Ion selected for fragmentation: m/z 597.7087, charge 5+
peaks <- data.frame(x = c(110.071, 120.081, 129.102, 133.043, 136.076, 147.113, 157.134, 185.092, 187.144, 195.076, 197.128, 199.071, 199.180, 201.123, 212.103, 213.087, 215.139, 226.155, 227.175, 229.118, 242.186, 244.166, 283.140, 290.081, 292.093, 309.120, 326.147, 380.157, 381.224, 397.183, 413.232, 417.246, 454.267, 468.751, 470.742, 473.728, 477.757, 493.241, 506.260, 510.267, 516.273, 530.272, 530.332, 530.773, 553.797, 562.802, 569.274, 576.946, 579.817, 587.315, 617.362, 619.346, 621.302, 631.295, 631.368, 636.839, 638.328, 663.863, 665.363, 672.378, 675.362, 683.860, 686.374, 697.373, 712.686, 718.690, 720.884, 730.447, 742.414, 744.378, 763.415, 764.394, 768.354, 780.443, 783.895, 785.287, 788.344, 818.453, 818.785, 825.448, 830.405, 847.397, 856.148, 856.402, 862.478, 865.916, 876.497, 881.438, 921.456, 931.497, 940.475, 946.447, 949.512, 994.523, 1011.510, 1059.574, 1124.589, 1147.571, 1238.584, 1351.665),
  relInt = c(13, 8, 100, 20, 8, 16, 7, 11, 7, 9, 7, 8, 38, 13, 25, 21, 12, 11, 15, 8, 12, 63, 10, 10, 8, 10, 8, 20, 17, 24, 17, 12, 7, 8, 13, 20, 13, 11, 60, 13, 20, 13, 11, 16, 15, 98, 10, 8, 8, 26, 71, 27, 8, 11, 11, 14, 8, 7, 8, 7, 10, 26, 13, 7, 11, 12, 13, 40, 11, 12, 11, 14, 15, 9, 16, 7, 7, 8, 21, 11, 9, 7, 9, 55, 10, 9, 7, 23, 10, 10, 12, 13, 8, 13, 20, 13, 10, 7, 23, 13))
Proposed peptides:
1) NPNAIGAVLIHGDVSC(cam)EIIADGHHIHPK	99%
Mods: carbamidomethylation on C16
Chemical formula: C130H206N40O39S
Bond coverage: 17 of 27
Labelled peaks: 147.11 is y(1) | 244.17 is y(2) | 381.22 is y(3) | 631.37 is y(5) | 825.45 is y(7) | 413.23 is y(7) 2+ | 940.48 is y(8) | 470.74 is y(8) 2+ | 1011.51 is y(9) | 506.26 is y(9) 2+ | 1124.59 is y(10) | 562.80 is y(10) 2+ | 619.35 is y(11) 2+ | 683.86 is y(12) 2+ | 212.10 is b(2) | 326.15 is b(3) | 397.18 is b(4) | 510.27 is b(5) | 638.33 is b(7) | 636.84 is b(13) 2+ | 686.37 is b(14) 2+ | 129.10 is y(1)-H2O | 226.16 is y(2)-H2O | 553.80 is y(10)-H2O 2+ | 195.08 is b(2)-NH3 | 309.12 is b(3)-NH3 | 380.16 is b(4)-NH3 | 493.24 is b(5)-NH3 | 621.30 is b(7)-NH3 | 720.88 is b(15)-H2O 2+ | 865.92 is b(17)-NH3 2+ | 283.14 is int. PNA | 110.07 is Imm-H | 133.04 is Imm-C(cam)

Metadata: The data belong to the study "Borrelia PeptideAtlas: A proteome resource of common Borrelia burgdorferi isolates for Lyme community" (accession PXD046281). Sample organism: Borreliella burgdorferi. The sample: run type: fraction series; strain: B31-5A4; extract: total proteome, high pH reversed-phase fractionation; fraction: fraction 7.